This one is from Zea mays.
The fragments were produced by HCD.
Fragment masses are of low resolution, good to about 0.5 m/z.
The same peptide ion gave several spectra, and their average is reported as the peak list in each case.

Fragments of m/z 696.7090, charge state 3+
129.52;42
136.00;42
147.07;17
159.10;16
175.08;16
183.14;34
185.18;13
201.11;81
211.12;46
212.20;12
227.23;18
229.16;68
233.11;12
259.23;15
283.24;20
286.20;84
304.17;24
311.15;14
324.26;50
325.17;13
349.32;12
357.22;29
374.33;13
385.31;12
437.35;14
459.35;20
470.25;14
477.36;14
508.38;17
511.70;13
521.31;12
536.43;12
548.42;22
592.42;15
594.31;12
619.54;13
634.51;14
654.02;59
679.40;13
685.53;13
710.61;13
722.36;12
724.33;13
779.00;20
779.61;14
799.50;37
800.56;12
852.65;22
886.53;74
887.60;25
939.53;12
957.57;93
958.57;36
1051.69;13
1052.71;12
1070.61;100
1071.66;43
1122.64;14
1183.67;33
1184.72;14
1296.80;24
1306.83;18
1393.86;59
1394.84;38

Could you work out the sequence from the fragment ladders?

Neutral precursor mass: 2087.105 Da, from m/z 696.7090 at charge 3+.

The y series goes from the C-terminus, and its starting value is water plus a proton (19.018):
y1 147.07: +128.05 = K/Q
y3 349.32: +202.25 = a gap that could be A + M, or C + V, or D + S, or T + T
y4 477.36: +128.04 = K/Q
y5 548.42: +71.06 = A
y6 685.53: +137.11 = H
y? 799.50: +113.97 = maybe N, or G + G
y? 886.53: +87.03 = S
y? 957.57: +71.04 = A
y? 1070.61: +113.04 = L/I
y? 1183.67: +113.06 = L/I
y? 1296.80: +113.13 = L/I
y? 1393.86: +97.06 = P
From: last y ion; to: whole peptide (MH+); difference: 694.25 = an unresolved gap

In the b series, reading runs from the N-terminus and begins at a proton (1.007):
b2 229.16: +228.15 = a gap that could be D + L/I, or E + V, or M + P, or N + N
b3 286.20: +57.04 = G
b4 385.31: +99.11 = V

Given the precursor mass, the b ion at 385.31 and the y ion at 1393.86 break bonds that are 309.95 apart: a gap that could be F + Y, or M(+15.99) + Y

Putting the steps together: [228.15 Da]GV[309.95 Da]PLLLAS[113.97 Da]HA(K/Q)[202.25 Da](K/Q). This is not a full sequence. L = Leu or Ile.

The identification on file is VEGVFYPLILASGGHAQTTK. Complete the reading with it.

Gap 228.15 -> VE (228.111)
Gap 309.95 -> FY (310.132)
Gap 113.97 -> GG (114.043)
Gap 202.25 -> TT (202.095)
Whole peptide: calculated 2087.105 Da, measured 2087.105.

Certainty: 0.99
Annotation: 136.00 is immonium Y, 147.07 is y1+, 175.08 is y3++, 201.11 is a2+, 211.12 is b2-H2O+, 229.16 is b2+, 286.20 is b3+, 349.32 is y3+, 385.31 is b4+, 459.35 is y4-H2O+, 477.36 is y4+, 548.42 is y5+, 592.42 is y12++, 685.53 is y6+, 779.00 is y15++, 799.50 is y8+, 800.56 is y8+ iso1, 852.65 is y16++, 886.53 is y9+, 887.60 is y9+ iso1, 939.53 is y10-H2O+, 957.57 is y10+, 958.57 is y10+ iso1, 1070.61 is y11+, 1071.66 is y11+ iso1, 1183.67 is y12+, 1184.72 is y12+ iso1, 1296.80 is y13+, 1393.86 is y14+, 1394.84 is y14+ iso1